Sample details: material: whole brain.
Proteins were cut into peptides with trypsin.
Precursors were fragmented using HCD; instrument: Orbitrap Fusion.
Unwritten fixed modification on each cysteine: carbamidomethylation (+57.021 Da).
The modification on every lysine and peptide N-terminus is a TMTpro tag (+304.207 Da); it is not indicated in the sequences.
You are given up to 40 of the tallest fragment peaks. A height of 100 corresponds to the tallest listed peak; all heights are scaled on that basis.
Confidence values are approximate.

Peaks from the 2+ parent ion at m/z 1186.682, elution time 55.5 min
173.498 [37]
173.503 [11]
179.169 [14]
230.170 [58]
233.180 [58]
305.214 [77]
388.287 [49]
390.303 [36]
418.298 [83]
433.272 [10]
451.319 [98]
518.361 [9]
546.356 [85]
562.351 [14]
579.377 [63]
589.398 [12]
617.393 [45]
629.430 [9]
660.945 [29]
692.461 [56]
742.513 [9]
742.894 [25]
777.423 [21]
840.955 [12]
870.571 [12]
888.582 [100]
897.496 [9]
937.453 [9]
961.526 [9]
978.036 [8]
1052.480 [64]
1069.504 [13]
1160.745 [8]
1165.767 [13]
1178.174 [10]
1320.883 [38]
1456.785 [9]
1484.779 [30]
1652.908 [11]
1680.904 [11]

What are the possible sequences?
{"LQACCDKPVLQK": "firm"}

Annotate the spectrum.
y_5 = 888.582 | y_1 = 451.319 | b_2 = 546.356 | b_1 = 418.298 | whole tag = 305.214 | b_6 = 1052.480 | y_2 = 579.377 | y_3 = 692.461 | b_3 = 617.393 | y_6 = 1320.883 | a_1 = 390.303 | b_7 = 1484.779 | y_6++ = 660.945 | b_7++ = 742.894 | b_4 = 777.423 | y_2-NH3 = 562.351 | a_3 = 589.398 | b_9++ = 840.955 | b_9 = 1680.904 | a_9 = 1652.908 | prec-NH3++ = 1178.174 | b_10++ = 897.496 | a_7 = 1456.785 | int(KPVL) = 742.513 | int(KPV) = 629.430 | b_5 = 937.453 | b_11++ = 961.526 | a_2 = 518.361 | y_11++ = 978.036

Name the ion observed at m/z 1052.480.
Ion: b_6. m/z: 1052.480. Corresponds to the first 6 residues (LQACCD), charge 1+.

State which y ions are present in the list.
y1, y2, y3, y5, y6 and y11.

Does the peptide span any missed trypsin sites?
No.

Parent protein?
Albumin (Alb, P02770), residues 299 to 310.